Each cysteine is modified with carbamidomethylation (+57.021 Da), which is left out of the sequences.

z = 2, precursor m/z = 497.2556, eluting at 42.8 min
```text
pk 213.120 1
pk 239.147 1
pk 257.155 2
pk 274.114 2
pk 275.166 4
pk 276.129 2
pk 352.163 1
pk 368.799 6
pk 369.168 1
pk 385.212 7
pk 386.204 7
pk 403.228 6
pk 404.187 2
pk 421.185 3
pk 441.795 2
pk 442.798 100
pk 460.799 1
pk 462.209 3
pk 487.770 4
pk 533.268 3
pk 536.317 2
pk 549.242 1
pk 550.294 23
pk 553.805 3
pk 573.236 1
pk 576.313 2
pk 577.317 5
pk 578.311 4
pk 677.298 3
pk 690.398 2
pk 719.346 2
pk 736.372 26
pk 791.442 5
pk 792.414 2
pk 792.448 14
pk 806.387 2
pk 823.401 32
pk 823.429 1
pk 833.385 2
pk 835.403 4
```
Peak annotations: 239.147 y4(2+), 736.372 y6, 386.204 b3, 719.346 y6-17
Interpretation: EKQMSSRK (0.70)

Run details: Source species: Homo sapiens. Sample details: strain: FreeStyle 293-F; material: cells; treatment: vehicle (DMSO); time: 10 min. The enzyme used for digestion was trypsin.